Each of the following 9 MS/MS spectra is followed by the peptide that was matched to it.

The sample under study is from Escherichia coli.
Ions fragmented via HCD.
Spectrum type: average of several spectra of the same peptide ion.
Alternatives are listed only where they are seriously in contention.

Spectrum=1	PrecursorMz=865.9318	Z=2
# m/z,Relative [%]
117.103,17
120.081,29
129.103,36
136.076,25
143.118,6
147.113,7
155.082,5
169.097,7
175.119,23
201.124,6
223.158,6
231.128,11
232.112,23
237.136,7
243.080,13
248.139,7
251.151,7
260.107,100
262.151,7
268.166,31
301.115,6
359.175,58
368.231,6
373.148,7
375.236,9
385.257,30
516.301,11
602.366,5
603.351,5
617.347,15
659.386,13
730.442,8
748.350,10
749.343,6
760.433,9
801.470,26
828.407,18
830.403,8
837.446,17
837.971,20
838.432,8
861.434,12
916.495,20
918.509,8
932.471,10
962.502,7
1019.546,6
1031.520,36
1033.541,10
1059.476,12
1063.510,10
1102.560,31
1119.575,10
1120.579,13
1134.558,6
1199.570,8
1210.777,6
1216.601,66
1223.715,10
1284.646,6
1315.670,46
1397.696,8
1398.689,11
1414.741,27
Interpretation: [Carbamidomethyl]-VC[Carbamidomethyl]VVNADDALTMPIR (99%)
Molecular formula: C72H123N21O24S2 | Protein: UDP-N-acetylmuramoylalanine--D-glutamate ligase (murD, P14900)
Matched peaks: y11 1216.601, internal C[Carbamidomethyl]VV 359.175, y12 1315.670, y9 1031.520, a1 129.103, y10 1102.560, y3 385.257, y13 1414.741, y7 801.470, y1 175.119, y8 916.495, y5 617.347, y4 516.301, y11-NH3 1199.570, y3-NH3 368.231, internal NAD 301.115

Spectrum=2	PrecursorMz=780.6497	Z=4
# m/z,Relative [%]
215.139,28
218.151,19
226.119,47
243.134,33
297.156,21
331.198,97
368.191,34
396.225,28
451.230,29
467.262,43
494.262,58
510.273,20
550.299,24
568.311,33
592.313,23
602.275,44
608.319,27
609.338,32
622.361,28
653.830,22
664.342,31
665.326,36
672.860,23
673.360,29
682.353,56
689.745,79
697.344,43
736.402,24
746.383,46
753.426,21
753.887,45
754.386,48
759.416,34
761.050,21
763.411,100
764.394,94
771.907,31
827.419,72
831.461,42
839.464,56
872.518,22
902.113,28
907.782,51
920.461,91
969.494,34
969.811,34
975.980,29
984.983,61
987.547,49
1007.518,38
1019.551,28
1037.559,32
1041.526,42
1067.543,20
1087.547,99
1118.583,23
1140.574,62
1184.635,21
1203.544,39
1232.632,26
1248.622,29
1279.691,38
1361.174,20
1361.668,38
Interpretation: VLGKPQTDPTLEWF[Deamidated]LSHC[Carbamidomethyl]HIHKYPSK (99%)
Molecular formula: C144H215N37O39S | Protein: DNA-binding transcriptional dual regulator CRP (crp, P0ACJ8)
Matched peaks: y3 331.198, y4 494.262, b8 839.464, y12^2 M+1 754.386, y12^2 753.887, y11^2 697.344, y25^3 1007.518, b12 1279.691, y22^2 1361.668, y6 759.416, y24^3 969.811, b10 1037.559, b10-H2O 1019.551, y5 622.361, y10^2 653.830, y18^3 761.050, b10-H2O^2 510.273

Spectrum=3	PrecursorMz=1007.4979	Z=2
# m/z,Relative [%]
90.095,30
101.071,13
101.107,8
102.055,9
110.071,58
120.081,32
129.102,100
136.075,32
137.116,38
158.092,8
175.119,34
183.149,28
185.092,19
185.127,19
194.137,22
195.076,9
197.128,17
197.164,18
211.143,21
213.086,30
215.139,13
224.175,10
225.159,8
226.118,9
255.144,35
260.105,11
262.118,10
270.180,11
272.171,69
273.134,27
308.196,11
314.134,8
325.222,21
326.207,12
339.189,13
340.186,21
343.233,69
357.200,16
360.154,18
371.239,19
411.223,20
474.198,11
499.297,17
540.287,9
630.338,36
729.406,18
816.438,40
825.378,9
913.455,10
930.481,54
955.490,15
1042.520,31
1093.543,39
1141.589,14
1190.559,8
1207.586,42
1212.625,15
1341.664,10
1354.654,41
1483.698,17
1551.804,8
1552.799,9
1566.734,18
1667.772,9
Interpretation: KLM[Carbamidomethyl]TEFNYNSVMQVPR (95%)
Molecular formula: C88H140N24O26S2 | Protein: Large ribosomal subunit protein uL5 (rplE, P62399)
Matched peaks: y2 272.171, y8 930.481, y10 1207.586, y11 1354.654, y7 816.438, y9 1093.543, y5 630.338, y2-NH3 255.144, y1 175.119, immonium Y 136.075, immonium F 120.081, y3 371.239, y6 729.406, y13-H2O 1566.734, internal VP 197.128, y4 499.297, y12 1483.698, immonium Q 101.071, internal MQ 260.105, y8-NH3 913.455, b2-H2O 224.175, internal FN 262.118, immonium E 102.055, a1 101.107, y10-NH3 1190.559, y1-NH3 158.092, b2-NH3 225.159

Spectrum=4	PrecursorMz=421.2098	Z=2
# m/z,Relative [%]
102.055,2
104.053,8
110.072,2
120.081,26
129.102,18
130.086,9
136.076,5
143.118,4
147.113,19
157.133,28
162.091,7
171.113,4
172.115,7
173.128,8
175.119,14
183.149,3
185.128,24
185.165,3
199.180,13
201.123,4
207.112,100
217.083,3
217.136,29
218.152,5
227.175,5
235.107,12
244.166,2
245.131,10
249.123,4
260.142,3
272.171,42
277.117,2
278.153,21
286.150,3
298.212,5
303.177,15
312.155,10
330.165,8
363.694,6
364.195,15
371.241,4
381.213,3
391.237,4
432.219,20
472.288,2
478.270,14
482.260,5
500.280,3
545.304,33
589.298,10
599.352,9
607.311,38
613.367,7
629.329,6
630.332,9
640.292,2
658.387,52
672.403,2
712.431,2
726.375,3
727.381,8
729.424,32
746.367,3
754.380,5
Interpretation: SFESIMK (99%)
Molecular formula: C37H60N8O12S
Matched peaks: a2 207.112, y5 607.311, immonium F 120.081, y2 278.153, y1 147.113, y1-H2O 129.102, y4 478.270, b2 235.107, y5-H2O 589.298, internal ESI-H2O 312.155, y1-NH3 130.086, immonium M 104.053, internal ESI 330.165, y6 754.380, y3 391.237, y2-H2O 260.142, immonium E 102.055

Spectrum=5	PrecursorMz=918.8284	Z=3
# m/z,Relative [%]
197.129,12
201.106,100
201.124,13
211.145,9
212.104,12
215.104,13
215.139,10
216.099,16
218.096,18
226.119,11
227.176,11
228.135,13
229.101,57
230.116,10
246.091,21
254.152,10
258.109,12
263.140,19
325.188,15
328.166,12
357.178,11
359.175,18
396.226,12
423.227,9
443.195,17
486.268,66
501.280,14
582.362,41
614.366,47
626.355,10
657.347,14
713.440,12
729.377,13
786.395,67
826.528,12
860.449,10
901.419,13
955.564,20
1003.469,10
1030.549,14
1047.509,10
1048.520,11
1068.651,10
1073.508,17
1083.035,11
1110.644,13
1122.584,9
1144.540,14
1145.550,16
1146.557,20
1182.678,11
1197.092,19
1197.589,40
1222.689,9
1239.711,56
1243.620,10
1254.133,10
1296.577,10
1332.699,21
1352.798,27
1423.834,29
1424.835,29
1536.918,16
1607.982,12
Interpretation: CIIDSSGEALSAALAIGNIELVKPNQK (90%)
Molecular formula: C119H204N32O40S
Matched peaks: y4 486.268, y11 1239.711, y5 614.366, y13 M+1 1424.835, y13 1423.834, y12 1352.798, y8 955.564, y14 1536.918, internal SAA-H2O 212.104, y6 713.440, y7 826.528, internal GEA 258.109, y10 1182.678, internal NIE 357.178, y9 1068.651, internal SAA 230.116, y11-NH3 1222.689

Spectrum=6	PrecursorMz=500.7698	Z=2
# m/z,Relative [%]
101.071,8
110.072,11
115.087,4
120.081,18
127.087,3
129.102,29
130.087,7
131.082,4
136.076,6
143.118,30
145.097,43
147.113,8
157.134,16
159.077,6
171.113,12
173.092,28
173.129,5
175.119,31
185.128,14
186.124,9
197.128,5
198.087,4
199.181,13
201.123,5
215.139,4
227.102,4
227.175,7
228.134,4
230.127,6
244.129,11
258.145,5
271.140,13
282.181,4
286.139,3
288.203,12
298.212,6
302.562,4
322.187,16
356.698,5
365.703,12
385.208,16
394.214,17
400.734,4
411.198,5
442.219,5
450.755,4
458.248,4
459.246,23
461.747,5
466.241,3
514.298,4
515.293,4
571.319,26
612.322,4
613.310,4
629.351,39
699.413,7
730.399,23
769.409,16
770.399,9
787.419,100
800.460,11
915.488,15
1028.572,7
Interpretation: [Carbamyl]-GIGTGLHFR (99%)
Molecular formula: C44H69N15O12 | Protein: UDP-4-amino-4-deoxy-L-arabinose--oxoglutarate aminotransferase (arnB, P77690)
Matched peaks: y7 787.419, y5 629.351, y1 175.119, internal IG-CO 143.118, y3 459.246, y6 730.399, immonium F 120.081, y7^2 394.214, y2 322.187, y7-H2O^2 385.208, y7-H2O 769.409, b3 271.140, internal IG 171.113, y6^2 365.703, immonium H 110.072, a2 186.124, y7-NH3 770.399, internal GT 159.077, b5-H2O 411.198, y3-NH3 442.219, y6-H2O^2 356.698, y8^2 450.755, internal GT-CO 131.082, y5-NH3 612.322

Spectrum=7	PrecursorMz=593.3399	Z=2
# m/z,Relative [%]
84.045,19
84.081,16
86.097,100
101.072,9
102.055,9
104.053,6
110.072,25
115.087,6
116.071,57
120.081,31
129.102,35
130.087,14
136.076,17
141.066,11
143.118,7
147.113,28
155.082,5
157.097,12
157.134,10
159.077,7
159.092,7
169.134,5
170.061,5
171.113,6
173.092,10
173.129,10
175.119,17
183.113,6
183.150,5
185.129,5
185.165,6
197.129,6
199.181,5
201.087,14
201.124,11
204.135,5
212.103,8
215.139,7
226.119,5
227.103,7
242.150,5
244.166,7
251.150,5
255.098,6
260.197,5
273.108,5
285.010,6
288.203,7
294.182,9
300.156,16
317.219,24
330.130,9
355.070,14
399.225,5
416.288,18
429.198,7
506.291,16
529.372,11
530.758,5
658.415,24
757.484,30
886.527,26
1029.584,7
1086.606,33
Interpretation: VGE[Methyl]EVEIVGIK (99%)
Molecular formula: C53H92N12O18
Matched peaks: immonium L/I 86.097, a2 129.102, y10 1086.606, y7 757.484, y1 147.113, y8 886.527, y3 317.219, y6 658.415, immonium E-H2O 84.045, y4 416.288, b3 300.156, immonium K-NH3 84.081, y9-H2O^2 506.291, y1-NH3 130.087, internal GE[Methyl] 201.087, b2 157.097, y5 529.372, internal GE[Methyl]-CO 173.092, immonium E 102.055, internal GE[Methyl]E 330.130, internal GI-CO 143.118, y9 1029.584, b4 429.198, internal GI 171.113, internal E[Methyl]E-H2O 255.098, internal E[Methyl]E 273.108, y2 260.197, internal EIVG 399.225

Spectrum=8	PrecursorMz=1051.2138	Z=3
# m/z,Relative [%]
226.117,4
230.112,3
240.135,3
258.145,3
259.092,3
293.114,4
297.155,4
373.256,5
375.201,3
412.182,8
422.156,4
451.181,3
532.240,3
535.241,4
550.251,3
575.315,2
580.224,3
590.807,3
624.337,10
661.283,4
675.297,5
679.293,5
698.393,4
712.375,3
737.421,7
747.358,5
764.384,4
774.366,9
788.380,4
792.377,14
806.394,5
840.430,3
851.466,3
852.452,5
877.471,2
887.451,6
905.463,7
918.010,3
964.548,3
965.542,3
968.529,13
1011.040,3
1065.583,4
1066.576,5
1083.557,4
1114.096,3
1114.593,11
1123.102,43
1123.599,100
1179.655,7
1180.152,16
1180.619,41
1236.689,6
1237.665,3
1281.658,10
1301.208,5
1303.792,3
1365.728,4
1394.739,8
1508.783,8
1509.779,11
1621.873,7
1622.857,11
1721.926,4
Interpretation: VGTYEELIPQADLVV[Oxidation]NLTPDKQHSDVVR (99%)
Molecular formula: C138H223N37O47
Matched peaks: b7 792.377, y8 968.529, y13 M+1 1509.779, y11 1281.658, internal PQADLV 624.337, b7-H2O 774.366, internal PQAD 412.182, y12 1394.739, y13 1508.783, b8 905.463, b8-H2O 887.451, y3 373.256, b6 679.293, a7 764.384, b6-H2O 661.283, internal YEE 422.156, y9 1083.557, internal PQA 297.155, internal YEEL 535.241, b3 258.145, b5-H2O 532.240, y7 840.430, y6 712.375, y10^2 590.807, internal GTYE 451.181, b3-H2O 240.135, b5 550.251, a8 877.471, y5 575.315

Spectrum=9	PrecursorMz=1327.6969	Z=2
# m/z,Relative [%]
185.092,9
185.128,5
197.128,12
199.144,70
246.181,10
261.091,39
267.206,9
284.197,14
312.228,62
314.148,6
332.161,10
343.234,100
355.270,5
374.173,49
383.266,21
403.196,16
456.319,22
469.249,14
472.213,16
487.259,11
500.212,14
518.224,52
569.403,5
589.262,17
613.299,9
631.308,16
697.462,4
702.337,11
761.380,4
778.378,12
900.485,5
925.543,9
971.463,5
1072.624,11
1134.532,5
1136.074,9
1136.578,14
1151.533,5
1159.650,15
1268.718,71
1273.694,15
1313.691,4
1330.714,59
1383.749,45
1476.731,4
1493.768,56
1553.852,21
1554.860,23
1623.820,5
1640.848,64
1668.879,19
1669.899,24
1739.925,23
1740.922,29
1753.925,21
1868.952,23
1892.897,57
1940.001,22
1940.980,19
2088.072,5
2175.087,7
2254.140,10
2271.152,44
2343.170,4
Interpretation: VVIAPSF[Deamidated]ADIFYGNSFNNQLLPVK (99%)
Molecular formula: C126H188N28O35 | Protein: 3-isopropylmalate dehydratase small subunit (leuD, P30126)
Matched peaks: y3 343.234, b2 199.144, y14 1640.848, b3 312.228, y12 1330.714, y13 1493.768, y16 1868.952, y4 456.319, y17 1940.001, y15 1753.925, b4 383.266, y17 M+1 1940.980, y10 1159.650, y11 1273.694, y20^2 1136.578, internal VIA 284.197, internal PV 197.128, y9 1072.624, y2 246.181, y20-H2O 2254.140, y8 925.543, internal PS 185.092, y19 2175.087, y14-NH3 1623.820, internal IA 185.128, a4 355.270, y5 569.403, y6 697.462, y21 2343.170, y12-NH3 1313.691